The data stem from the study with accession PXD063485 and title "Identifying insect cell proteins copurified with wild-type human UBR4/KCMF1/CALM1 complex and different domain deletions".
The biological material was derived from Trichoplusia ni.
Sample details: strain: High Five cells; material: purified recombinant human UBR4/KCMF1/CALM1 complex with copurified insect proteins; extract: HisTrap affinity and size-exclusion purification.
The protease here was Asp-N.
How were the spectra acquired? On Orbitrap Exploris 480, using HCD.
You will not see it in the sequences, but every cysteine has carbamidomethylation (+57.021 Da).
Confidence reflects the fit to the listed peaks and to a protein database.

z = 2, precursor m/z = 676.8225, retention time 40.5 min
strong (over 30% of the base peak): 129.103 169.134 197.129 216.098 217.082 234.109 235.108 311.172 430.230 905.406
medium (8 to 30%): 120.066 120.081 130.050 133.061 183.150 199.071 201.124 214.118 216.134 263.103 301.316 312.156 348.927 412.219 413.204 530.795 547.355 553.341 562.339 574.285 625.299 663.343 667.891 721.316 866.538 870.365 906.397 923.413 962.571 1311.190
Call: DFSKENTTPVNT (90%)
Mods: none
Molecular formula: C57H89N15O23
Calculated mass: 1351.6256 Da
Precursor error: +3.6 ppm
Explained intensity: 66%
Cleavages seen: 5 of 11
Protein's organism: Trichoplusia ni
Matched peaks: y1 = 120.066 | y2 = 234.109 | y4 = 430.230 | b2 = 263.103 | b6 = 721.316 | b8 = 923.413 | y2-H2O = 216.098 | y2-NH3 = 217.082 | y4-H2O = 412.219 | y4-NH3 = 413.204 | b8-H2O = 905.406 | a2 = 235.108 | int. PV-CO = 169.134 | int. PV = 197.129 | int. VN = 214.118 | int. SK = 216.134 | int. PVN = 311.172 | imm F = 120.081